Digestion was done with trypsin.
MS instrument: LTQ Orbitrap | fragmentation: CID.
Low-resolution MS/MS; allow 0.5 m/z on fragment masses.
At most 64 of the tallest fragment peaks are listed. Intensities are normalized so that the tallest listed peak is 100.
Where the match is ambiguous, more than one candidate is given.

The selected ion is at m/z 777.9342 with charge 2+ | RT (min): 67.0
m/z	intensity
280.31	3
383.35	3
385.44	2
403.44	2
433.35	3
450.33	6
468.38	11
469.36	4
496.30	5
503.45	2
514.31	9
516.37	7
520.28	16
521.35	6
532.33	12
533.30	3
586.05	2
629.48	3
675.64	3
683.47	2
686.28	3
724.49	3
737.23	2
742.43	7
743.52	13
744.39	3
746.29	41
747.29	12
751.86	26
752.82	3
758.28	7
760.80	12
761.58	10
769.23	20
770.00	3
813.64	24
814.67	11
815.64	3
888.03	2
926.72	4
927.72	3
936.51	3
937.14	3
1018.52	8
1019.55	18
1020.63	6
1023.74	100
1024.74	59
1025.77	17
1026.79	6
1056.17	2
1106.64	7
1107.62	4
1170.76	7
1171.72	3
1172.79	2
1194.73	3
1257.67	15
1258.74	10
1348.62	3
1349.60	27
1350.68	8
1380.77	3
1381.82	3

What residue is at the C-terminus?
R = arginine.

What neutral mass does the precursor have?
1553.854 Da, obtained as 2 × (m/z − 1.00728).

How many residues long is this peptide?
The peptide has 14 residues.

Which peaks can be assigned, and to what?
403.44	y3 +LDR
516.37	y4 +L
813.64	y7 +PTV
926.72	y8 +L
1023.74	y9 +P
1170.76	y10 +M[+15.9949]
586.05	y10^2+
1257.67	y11 +S
532.33	b5
742.43	b7 +PL
1380.77	b13
280.31	b3-H2O
514.31	b5-H2O
724.49	b7-H2O
769.23	precursor-H2O^2+
533.30	b5 isotope
814.67	y7 isotope
927.72	y8 isotope
1024.74	y9 isotope
1171.72	y10 isotope
1258.74	y11 isotope
1381.82	b13 isotope

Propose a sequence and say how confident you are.
PSISM[+15.9949]PLPTVLLDR
Reliability: 99%
Competing matches: n/a

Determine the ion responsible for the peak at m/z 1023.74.
That's y9 at m/z 1023.74, in other words the last 9 residues (PLPTVLLDR), charge 1+.